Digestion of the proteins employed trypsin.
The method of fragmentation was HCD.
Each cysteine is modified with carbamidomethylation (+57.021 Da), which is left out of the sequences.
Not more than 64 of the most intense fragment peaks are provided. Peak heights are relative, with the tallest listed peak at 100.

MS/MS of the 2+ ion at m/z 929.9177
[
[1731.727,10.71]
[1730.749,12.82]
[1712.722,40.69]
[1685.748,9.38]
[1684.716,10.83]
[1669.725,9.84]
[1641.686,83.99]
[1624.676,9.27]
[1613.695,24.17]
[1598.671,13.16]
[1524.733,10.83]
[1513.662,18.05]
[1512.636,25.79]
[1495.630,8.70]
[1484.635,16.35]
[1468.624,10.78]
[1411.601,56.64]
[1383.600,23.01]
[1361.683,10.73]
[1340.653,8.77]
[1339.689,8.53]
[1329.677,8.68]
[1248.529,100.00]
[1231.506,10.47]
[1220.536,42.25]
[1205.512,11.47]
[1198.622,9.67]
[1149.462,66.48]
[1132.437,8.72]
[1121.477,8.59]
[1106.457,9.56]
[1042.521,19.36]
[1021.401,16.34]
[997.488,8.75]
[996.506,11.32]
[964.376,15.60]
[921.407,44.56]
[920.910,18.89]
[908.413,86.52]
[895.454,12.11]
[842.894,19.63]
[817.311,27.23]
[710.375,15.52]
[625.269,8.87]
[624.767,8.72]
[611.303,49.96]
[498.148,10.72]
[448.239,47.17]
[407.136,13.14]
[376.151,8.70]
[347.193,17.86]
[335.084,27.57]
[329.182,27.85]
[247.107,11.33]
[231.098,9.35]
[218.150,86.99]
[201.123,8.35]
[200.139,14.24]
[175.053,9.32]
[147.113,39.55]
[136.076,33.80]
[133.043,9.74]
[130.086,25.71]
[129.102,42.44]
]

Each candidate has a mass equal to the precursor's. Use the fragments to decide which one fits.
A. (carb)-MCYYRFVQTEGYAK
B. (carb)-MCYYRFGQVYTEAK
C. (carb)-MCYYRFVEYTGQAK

Choice B ((carb)-MCYYRFGQVYTEAK). Matches (b and y ions) = 15 for A, 25 for B and 15 for C.

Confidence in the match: 0.99
Fragment assignments: 147.113 [y1 +K], 218.150 [y2 +A], 347.193 [y3 +E], 448.239 [y4 +T], 611.303 [y5 +Y], 710.375 [y6 +V], 895.454 [y8 +GQ], 1042.521 [y9 +F], 1198.622 [y10 +R], 1361.683 [y11 +Y], 1524.733 [y12 +Y], 842.894 [y13 2+ +C], 175.053 [b1 +(carb)-M], 335.084 [b2 +C], 498.148 [b3 +Y], 817.311 [b5 +YR], 964.376 [b6 +F], 1021.401 [b7 +G], 1149.462 [b8 +Q], 1248.529 [b9 +V], 624.767 [b9 2+], 1411.601 [b10 +Y], 1512.636 [b11 +T], 1641.686 [b12 +E], 1712.722 [b13 +A], 129.102 [y1-H2O], 130.086 [y1-NH3], 200.139 [y2-H2O], 201.123 [y2-NH3], 329.182 [y3-H2O], 1132.437 [b8-NH3], 1231.506 [b9-NH3], 1220.536 [a9], 1383.600 [a10], 1613.695 [a12], 1684.716 [a13], 920.910 [precursor-H2O 2+], 921.407 [precursor-NH3 2+], 231.098 [TE internal], 133.043 [immonium C(cam)], 136.076 [immonium Y], 625.269 [b9 2+ isotope]